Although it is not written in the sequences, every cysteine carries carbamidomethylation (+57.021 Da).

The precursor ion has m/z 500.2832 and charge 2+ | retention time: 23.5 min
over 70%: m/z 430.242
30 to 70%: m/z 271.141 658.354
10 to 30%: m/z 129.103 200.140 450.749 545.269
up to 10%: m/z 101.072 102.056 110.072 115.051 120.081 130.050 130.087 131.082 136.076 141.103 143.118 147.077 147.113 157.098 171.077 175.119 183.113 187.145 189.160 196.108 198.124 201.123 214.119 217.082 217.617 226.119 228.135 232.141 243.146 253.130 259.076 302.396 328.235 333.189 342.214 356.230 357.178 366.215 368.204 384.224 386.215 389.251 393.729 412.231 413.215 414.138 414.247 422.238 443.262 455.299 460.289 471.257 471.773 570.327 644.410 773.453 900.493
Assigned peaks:
175.119  y1
232.141  y2
328.235  internal-K[+114.0429]L-CO
333.189  y3
342.214  b2
356.230  internal-K[+114.0429]L
412.231  y4-H2O
413.215  y4-NH3
430.242  y4
450.749  y7^2+
455.299  b3
471.257  internal-K[+114.0429]LD
545.269  y5
570.327  b4
658.354  y6
900.493  y7
Proposed peptides:
#1 VK[+114.0429]LDPTGR (0.99)
Modifications: a diglycine remnant of ubiquitin on K2
Elemental formula: C42H74N14O14
Calculated mass: 998.5509 Da
Precursor mass error: +1.0 ppm
Bond coverage: 7 of 7
Source protein: Alpha-mannosidase 2C1 (MAN2C1, Q9NTJ4)
Location: 696-703
Protein's organism: Homo sapiens
Stretches of unproven order: none

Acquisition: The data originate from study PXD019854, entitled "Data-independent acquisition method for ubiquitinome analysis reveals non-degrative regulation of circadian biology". Sample organism: Homo sapiens. Experimental condition: strain: U2OS; material: cells; treatment: MG132 (proteasome inhibitor); dose: 10 µM; time: 4 h; medium: DMEM with 10% fetal bovine serum; extract: diGly (K-ε-GG) antibody enrichment; fraction: pool P1. Enzyme used for proteolysis: trypsin. Fragment spectra were generated by HCD and measured on Q Exactive.